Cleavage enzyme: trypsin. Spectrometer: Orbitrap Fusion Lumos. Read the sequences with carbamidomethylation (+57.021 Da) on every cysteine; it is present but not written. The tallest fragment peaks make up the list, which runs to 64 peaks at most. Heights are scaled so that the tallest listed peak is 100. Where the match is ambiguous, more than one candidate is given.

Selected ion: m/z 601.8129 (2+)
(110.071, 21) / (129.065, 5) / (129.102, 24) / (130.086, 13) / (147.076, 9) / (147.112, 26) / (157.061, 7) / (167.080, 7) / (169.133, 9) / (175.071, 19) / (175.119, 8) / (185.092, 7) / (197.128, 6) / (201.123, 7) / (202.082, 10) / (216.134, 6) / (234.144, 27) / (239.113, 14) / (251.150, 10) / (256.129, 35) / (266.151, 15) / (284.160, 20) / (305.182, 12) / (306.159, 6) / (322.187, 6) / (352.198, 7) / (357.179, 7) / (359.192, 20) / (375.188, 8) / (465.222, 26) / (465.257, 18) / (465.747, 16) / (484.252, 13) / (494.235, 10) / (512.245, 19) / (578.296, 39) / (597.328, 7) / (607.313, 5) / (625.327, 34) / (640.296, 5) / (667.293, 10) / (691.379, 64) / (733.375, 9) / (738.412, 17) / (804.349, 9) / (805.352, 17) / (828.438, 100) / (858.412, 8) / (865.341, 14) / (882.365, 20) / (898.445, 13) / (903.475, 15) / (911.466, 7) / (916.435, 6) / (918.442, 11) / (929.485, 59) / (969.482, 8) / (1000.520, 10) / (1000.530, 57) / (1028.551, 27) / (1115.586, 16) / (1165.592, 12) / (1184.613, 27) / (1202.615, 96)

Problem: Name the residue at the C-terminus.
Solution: Residue: lysine (K).

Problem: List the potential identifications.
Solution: SSVTHLLCASK (prob. 99%)

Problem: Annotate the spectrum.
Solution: 110.071 = imm(H); 129.102 = y1-H2O; 130.086 = y1-NH3; 147.076 = a2; 147.112 = y1; 157.061 = b2-H2O; 175.071 = b2; 201.123 = internal VT; 216.134 = y2-H2O; 234.144 = y2; 239.113 = internal TH; 251.150 = internal HL; 256.129 = b3-H2O; 305.182 = y3; 352.198 = internal THL; 357.179 = b4-H2O; 375.188 = b4; 484.252 = a5; 494.235 = b5-H2O; 512.245 = b5; 578.296 = y5; 607.313 = b6-H2O; 625.327 = b6; 691.379 = y6; 738.412 = b7; 828.438 = y7; 898.445 = b8; 929.485 = y8; 969.482 = b9; 1028.551 = y9; 1115.586 = y10; 1202.615 = prec

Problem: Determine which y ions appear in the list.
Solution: y1, y2, y3, y5, y6, y7, y8, y9 and y10.

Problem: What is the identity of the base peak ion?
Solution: Ion: y7. m/z: 828.438. Corresponds to the last 7 residues (HLLCASK), charge 1+.

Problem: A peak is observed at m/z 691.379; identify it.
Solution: m/z 691.379 represents y6, namely the last 6 residues (LLCASK), charge 1+.

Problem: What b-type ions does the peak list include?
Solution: b2, b4, b5, b6, b7, b8 and b9.